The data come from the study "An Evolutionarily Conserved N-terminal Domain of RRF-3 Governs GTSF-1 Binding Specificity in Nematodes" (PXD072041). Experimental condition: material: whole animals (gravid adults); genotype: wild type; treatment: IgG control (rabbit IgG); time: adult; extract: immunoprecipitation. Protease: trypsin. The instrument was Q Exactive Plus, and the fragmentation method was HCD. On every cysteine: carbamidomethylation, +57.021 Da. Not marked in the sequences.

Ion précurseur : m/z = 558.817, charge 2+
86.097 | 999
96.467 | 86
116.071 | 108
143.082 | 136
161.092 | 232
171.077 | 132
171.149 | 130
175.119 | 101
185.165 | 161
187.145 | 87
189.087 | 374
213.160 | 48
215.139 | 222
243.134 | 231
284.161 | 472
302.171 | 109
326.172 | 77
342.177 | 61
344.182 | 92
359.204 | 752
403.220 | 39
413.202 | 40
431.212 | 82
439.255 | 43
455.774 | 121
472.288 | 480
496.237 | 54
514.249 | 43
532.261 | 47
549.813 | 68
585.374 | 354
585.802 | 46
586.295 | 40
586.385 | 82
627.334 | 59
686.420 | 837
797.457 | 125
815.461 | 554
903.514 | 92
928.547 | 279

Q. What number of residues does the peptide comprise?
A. 10 amino acid residues.

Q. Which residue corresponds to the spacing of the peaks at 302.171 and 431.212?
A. The difference is 129.041, which corresponds to glutamate (E), residue mass 129.043.

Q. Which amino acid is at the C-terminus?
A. Arginine [R].

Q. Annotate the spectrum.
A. 86.097 -> L/I immonium; 161.092 -> a2; 171.077 -> b2-H2O; 175.119 -> y1; 187.145 -> int TL-CO; 189.087 -> b2; 215.139 -> int TL; 243.134 -> int LE; 284.161 -> b3-H2O; 302.171 -> b3; 326.172 -> int TLE-H2O; 342.177 -> y3-NH3; 344.182 -> int TLE; 359.204 -> y3; 403.220 -> a4; 413.202 -> b4-H2O; 431.212 -> b4; 455.774 -> y8-H2O^2+; 472.288 -> y4; 514.249 -> b5-H2O; 532.261 -> b5; 549.813 -> precursor-H2O^2+; 585.374 -> y5; 627.334 -> b6-H2O; 686.420 -> y6; 797.457 -> y7-H2O; 815.461 -> y7; 928.547 -> y8

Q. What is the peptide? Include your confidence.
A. STLETLLPSR
Conf.: 99%

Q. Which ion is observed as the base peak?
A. That's L/I immonium at m/z 86.097, in other words the immonium ion of leucine or isoleucine.

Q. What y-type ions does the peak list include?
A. y1, y3, y4, y5, y6, y7 and y8.

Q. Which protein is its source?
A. Uncharacterized protein (WBGene00094952, A0A2A6BJL2, Pristionchus pacificus), residues 1328 to 1337; it is shared, with other genes numbering 1.